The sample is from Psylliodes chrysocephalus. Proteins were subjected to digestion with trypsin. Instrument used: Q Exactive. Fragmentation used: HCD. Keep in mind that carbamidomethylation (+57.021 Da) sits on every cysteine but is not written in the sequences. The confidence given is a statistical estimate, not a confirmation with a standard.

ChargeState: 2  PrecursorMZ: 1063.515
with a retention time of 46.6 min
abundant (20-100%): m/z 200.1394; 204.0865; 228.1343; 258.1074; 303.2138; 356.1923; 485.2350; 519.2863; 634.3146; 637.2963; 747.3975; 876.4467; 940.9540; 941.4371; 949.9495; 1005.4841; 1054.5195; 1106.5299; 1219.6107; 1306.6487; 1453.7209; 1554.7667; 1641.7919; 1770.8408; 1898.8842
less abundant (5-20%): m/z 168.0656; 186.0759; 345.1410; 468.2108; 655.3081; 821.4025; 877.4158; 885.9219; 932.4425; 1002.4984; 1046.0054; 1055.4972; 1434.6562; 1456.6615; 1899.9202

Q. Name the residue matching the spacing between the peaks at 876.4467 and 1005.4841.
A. The observed gap, 129.0374, agrees with the residue mass of glutamate (E), 129.0426.

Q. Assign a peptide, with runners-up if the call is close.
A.
- NIQESTFSLTEELDTDRK | 99%

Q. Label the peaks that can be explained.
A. {"303.2138": "y2 +RK", "519.2863": "y4 +TD", "634.3146": "y5 +D", "747.3975": "y6 +L", "876.4467": "y7 +E", "1005.4841": "y8 +E", "1106.5299": "y9 +T", "1219.6107": "y10 +L", "1306.6487": "y11 +S", "1453.7209": "y12 +F", "1554.7667": "y13 +T", "1641.7919": "y14 +S", "821.4025": "y14^2", "1770.8408": "y15 +E", "885.9219": "y15^2", "1898.8842": "y16 +Q", "949.9495": "y16^2", "228.1343": "b2 +NI", "356.1923": "b3 +Q", "485.2350": "b4 +E", "877.4158": "y15-NH3^2", "940.9540": "y16-H2O^2", "941.4371": "y16-NH3^2", "468.2108": "b4-NH3", "655.3081": "b6-H2O", "1002.4984": "b9-H2O", "200.1394": "a2", "1054.5195": "precursor-H2O^2", "258.1074": "internal QE", "345.1410": "internal QES"}

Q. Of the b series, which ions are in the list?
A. b2, b3 and b4.

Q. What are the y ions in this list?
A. y2, y4, y5, y6, y7, y8, y9, y10, y11, y12, y13, y14, y15 and y16.

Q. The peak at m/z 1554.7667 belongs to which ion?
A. At m/z 1554.7667 the ion is y13, which denotes the last 13 residues (TFSLTEELDTDRK), charge 1+.

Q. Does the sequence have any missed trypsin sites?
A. 1: after R17.